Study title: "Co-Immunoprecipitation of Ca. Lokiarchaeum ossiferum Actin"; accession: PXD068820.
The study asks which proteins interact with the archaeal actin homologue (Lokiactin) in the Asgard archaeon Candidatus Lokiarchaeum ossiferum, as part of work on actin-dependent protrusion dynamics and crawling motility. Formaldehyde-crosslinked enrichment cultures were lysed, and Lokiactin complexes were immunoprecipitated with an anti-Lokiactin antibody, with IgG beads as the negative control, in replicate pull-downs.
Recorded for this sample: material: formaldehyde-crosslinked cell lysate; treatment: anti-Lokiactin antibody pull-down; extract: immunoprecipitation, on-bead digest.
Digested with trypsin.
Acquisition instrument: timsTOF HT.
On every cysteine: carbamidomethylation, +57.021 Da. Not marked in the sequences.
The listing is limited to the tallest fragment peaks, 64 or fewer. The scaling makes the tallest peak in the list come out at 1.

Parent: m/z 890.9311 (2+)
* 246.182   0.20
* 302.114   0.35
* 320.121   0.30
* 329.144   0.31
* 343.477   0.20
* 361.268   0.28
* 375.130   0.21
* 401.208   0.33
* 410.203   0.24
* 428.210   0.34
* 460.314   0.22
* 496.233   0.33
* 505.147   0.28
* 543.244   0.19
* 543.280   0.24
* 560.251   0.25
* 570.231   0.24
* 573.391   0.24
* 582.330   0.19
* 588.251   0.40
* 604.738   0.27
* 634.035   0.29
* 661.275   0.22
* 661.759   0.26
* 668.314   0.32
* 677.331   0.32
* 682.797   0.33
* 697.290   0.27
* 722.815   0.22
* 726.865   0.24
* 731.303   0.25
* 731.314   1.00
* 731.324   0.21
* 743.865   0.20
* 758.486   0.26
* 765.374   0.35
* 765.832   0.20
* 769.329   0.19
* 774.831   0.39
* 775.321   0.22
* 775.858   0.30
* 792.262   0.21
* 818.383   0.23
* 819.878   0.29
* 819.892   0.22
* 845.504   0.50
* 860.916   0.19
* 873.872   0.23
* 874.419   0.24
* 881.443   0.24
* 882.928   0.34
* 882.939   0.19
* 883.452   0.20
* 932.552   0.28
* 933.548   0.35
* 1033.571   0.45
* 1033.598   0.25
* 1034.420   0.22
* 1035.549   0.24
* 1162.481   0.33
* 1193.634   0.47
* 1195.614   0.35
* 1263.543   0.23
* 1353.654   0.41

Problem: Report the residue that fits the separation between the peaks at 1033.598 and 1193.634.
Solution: Here the gap is 160.036, a match for cysteine (C) with carbamidomethylation with its residue mass of 160.031.

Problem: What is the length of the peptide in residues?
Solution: The peptide is 17 residues long.

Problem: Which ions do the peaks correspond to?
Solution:
246.182: y2
329.144: b4
410.203: b5-H2O
428.210: b5
460.314: y4
560.251: a6
570.231: b6-H2O
573.391: y5
588.251: b6
668.314: y12-H2O++
677.331: y12++
726.865: y13++
758.486: y7
775.858: y14-NH3++
819.892: y15++
845.504: y8
932.552: y9
1033.598: y10
1193.634: y11
1353.654: y12

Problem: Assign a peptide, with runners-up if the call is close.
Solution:
1. AAADVCCTSSNALTIVK - 99%

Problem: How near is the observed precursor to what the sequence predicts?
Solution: m/z calculated: 890.9320. Resulting error: -1.1 ppm.